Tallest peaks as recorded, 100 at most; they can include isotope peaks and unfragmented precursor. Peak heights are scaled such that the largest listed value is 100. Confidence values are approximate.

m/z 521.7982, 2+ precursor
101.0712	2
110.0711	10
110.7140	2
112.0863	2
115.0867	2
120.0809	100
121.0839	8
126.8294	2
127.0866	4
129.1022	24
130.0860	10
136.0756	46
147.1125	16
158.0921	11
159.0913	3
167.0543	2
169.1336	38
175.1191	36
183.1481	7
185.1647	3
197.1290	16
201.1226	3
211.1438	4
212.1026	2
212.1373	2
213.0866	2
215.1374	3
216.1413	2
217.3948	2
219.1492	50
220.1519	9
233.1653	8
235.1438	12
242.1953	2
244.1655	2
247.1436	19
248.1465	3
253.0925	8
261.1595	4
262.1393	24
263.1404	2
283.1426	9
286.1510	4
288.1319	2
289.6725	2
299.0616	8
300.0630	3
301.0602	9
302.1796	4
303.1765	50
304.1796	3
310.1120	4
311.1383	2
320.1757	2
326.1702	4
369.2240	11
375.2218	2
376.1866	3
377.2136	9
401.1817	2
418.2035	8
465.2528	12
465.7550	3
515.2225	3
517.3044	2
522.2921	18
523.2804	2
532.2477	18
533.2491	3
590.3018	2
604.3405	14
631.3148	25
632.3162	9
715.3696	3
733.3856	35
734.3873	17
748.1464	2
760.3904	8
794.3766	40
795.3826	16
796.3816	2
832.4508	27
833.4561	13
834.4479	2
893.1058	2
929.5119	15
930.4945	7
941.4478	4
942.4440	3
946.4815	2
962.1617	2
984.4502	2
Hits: {"IPVENITTR": "confident"}
Elemental formula: C45H79N13O15; Calculated mass: 1041.5819 Da; Mass error: -0.0 ppm; Intensity explained: 22%; Bond coverage: 6 of 8; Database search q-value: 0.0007; Protein match: HSF-type DNA-binding domain-containing protein (PTTT1_LOCUS29496, A0A8J9TPV7); Observed mass: 1041.582 Da; Order not fixed by the main ion series: N5-I6
Ion assignments:
imm R-NH3: 112.09
y1-NH3: 158.09
y1: 175.12
a2: 183.15
b2: 211.14
PVE internal: 326.17
y3: 377.21
y8(2+): 465.25
y8(2+) 13C: 465.76
y5: 604.34
y6-H2O: 715.37
y6: 733.39
y6 13C: 734.39
y7: 832.45
y7 13C: 833.46
y8: 929.51

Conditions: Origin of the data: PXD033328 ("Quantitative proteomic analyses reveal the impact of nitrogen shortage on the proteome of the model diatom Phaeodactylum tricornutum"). The specimen is from Phaeodactylum tricornutum. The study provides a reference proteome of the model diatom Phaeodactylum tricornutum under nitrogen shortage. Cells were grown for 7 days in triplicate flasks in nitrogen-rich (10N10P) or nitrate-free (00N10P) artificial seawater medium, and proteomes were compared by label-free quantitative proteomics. The sample: strain: Pt1 CCMP2561; material: cells; time: 7 days. Digest: trypsin. Acquired on Q Exactive HF with HCD.